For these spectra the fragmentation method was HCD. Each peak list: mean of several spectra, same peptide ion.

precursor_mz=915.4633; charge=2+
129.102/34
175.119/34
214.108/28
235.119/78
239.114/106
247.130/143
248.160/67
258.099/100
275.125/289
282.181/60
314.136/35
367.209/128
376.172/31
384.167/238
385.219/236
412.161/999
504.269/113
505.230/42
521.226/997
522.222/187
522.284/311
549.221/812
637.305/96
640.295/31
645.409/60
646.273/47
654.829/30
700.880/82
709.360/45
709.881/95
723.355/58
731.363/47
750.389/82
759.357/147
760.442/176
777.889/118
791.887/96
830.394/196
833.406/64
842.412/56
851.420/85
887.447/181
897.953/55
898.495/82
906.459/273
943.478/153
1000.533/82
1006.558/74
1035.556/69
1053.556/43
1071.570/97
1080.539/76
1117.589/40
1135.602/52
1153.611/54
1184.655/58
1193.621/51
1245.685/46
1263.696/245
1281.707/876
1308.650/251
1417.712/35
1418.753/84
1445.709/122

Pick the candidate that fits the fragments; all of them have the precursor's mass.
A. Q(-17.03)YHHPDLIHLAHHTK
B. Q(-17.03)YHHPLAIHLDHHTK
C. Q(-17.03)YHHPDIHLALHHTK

B, i.e. Q(-17.03)YHHPLAIHLDHHTK.

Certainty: 0.99
Fragment matches:
129.102,y1-H2O
235.119,internal-HP
239.114,internal-HT
247.130,internal-HH-CO
248.160,y2
275.125,internal-HH
282.181,internal-PLA
367.209,y3-H2O
376.172,internal-HHT
384.167,a3
385.219,y3
412.161,b3
504.269,y4-H2O
521.226,a4
522.222,a4 iso1
549.221,b4
637.305,y5
645.409,internal-PLAIHL
646.273,b5
654.829,b11++
700.880,y12-H2O++
709.881,y12++
723.355,b12++
731.363,a6
750.389,y6
759.357,b6
791.887,b13++
830.394,b7
833.406,b14-H2O++
842.412,b14++
887.447,y7
906.459,parent-H2O++
943.478,b8
1000.533,y8
1053.556,y9-H2O
1071.570,y9
1080.539,b9
1184.655,y10
1193.621,b10
1263.696,y11-H2O
1281.707,y11
1308.650,b11
1417.712,a12
1418.753,y12
1445.709,b12